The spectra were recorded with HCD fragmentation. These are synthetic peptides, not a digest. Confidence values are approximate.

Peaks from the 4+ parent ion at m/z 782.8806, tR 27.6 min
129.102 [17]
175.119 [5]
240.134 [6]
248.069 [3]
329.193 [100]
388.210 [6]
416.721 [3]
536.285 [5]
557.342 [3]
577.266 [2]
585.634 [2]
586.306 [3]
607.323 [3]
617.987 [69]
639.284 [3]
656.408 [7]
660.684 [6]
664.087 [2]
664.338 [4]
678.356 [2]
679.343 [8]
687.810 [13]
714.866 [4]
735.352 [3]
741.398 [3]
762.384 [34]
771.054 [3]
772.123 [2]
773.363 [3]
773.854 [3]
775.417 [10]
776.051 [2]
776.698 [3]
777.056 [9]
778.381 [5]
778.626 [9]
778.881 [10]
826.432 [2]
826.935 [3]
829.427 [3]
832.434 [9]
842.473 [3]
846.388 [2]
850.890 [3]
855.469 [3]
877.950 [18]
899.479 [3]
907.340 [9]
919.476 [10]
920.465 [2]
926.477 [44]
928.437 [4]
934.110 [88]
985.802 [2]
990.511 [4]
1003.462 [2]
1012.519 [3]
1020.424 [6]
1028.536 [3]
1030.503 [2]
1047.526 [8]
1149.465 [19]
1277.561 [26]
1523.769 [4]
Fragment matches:
mz,ion
175.119,y1 +R
329.193,y3 +PG
714.866,y13^2
829.427,y15^2 +TQ
877.950,y16^2 +P
585.634,y16^3
926.477,y17^2 +P
617.987,y17^3
660.684,y18^3 +K
741.398,y20^3 +IE
248.069,b2 +SC[Carbamidomethyl]
907.340,b7
1020.424,b8 +I
1149.465,b9 +E
1277.561,b10 +K
639.284,b10^2
687.810,b11^2 +P
850.890,b14^2 +PTQ
1003.462,b17^2 +AAY
773.363,b20^3 +IAQ
934.110,b24^3
778.381,p-H2O^4
778.626,p-NH3^4
778.881,p-NH3^4 iso1
Candidate: SC[Carbamidomethyl]IDRC[Carbamidomethyl]DIEKPPTQAAYIAQRPNDPGR, probability 99%
Modified residues: carbamidomethylation on C2 and carbamidomethylation on C6
Molecular formula: C130H210N42O44S2
Monoisotopic mass: 3127.4928 Da
Error: +0.2 ppm
Matched intensity: 68%